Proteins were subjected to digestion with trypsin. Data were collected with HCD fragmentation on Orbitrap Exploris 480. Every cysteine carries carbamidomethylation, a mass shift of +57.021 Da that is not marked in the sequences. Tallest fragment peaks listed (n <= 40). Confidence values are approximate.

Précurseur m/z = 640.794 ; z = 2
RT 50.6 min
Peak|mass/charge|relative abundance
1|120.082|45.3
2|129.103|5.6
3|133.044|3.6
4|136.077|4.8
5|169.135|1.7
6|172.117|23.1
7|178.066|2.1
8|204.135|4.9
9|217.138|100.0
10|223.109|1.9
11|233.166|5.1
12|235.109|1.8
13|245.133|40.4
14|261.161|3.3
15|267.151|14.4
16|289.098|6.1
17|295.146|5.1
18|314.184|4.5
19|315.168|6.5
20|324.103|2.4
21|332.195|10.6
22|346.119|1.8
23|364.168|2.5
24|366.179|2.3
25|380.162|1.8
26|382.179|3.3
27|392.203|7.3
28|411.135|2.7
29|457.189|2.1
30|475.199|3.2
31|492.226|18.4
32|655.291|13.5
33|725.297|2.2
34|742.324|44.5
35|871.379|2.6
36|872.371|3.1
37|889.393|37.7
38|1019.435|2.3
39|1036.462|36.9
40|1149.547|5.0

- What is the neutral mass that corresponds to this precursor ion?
  Neutral mass: 1279.573 Da; formula: (m/z − 1.00728) × 2.

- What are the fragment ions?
  y2 +GK at 204.135, y3 +Q at 332.195, y4 +C at 492.226, y5 +Y at 655.291, y6 +S at 742.324, y7 +F at 889.393, y8 +F at 1036.462, y9 +L at 1149.547, b2 +ML at 245.133, b3 +F at 392.203, y1-H2O at 129.103, y3-H2O at 314.184, y3-NH3 at 315.168, y4-NH3 at 475.199, y6-NH3 at 725.297, y7-H2O at 871.379, y7-NH3 at 872.371, y8-NH3 at 1019.435, a2 at 217.138, int. LF-CO at 233.166, int. FS at 235.109, int. LF at 261.161, int. FF-CO at 267.151, int. CQ at 289.098, int. FF at 295.146, int. YC at 324.103, int. CQG at 346.119, int. FFS-H2O at 364.168, int. FFS at 382.179, int. SYC at 411.135, imm. F at 120.082, imm. C(cam) at 133.044, imm. Y at 136.077

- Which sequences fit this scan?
  - MLFFSYCQGK	confident